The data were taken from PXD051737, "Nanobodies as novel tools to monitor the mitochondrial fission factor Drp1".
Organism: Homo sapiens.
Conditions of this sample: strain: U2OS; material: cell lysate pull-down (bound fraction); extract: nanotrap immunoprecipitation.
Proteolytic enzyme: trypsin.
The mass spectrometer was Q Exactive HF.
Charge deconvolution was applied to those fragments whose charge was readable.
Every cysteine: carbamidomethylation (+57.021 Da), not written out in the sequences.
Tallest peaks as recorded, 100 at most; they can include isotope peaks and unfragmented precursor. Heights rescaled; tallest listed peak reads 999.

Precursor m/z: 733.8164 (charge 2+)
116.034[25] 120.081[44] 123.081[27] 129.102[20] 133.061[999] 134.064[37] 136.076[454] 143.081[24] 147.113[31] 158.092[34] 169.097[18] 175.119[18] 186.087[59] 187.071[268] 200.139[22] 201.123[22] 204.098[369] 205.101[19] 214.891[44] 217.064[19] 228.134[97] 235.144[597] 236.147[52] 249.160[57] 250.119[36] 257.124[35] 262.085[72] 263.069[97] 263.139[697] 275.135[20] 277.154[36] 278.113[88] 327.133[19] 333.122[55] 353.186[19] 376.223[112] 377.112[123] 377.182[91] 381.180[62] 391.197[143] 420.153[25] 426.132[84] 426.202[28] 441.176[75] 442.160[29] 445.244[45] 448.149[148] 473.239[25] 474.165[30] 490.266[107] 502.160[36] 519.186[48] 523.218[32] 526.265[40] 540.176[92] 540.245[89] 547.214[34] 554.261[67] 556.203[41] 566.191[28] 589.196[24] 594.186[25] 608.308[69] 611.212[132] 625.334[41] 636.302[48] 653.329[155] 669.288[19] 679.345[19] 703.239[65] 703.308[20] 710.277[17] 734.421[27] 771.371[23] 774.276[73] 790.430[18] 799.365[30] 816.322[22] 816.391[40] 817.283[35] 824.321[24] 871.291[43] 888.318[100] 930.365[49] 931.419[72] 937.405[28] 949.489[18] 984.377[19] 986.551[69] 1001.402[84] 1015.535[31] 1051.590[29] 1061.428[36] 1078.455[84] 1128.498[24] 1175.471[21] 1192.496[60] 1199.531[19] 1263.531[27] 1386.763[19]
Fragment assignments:
116.03 → y1-NH3
133.06 → y1
134.06 → y1+i
136.08 → immonium Y
143.08 → int AA
186.09 → y2-H2O
187.07 → y2-NH3
200.14 → int IN-CO
204.10 → y2
205.10 → y2+i
228.13 → int IN
235.14 → a2
236.15 → a2+i
249.16 → int YI-CO
250.12 → int NY-CO
257.12 → y3-H2O
262.09 → int M[Oxidation]N
263.07 → int DM[Oxidation]
263.14 → b2
275.14 → y3
277.15 → int YI
278.11 → int NY
327.13 → int YY
333.12 → int M[Oxidation]NA
376.22 → b3
377.11 → int DM[Oxidation]N
391.20 → int YIN
426.13 → int YDM[Oxidation]
441.18 → int NYY
442.16 → int YYD
448.15 → int DM[Oxidation]NA
473.24 → b4-NH3
490.27 → b4
519.19 → y5-NH3
540.18 → int YDM[Oxidation]N
554.26 → int YINY
556.20 → int NYYD
589.20 → int YYDM[Oxidation]
625.33 → a5
636.30 → b5-NH3
653.33 → b5
799.37 → b6-NH3
816.39 → b6
931.42 → b7
1061.43 → b8-NH3
1078.46 → b8
1128.50 → b9-CH4SO
1175.47 → b9-NH3
1192.50 → b9
1199.53 → b10-CH4SO
1263.53 → b10
Call: VYINYYDM[Oxidation]NAAN
Certainty: confident, 99%
Molecular formula: C65H91N15O22S | Precursor error: -0.1 ppm | Share of listed intensity explained: 76% | Bond coverage: 10 of 11 | Protein match: Macrophage migration inhibitory factor (MIF, P14174) | Species: Homo sapiens | Neutral mass: 1465.618 Da | Cleavage: one end was not made by the enzyme | Residues whose order the peaks leave open: V1-Y2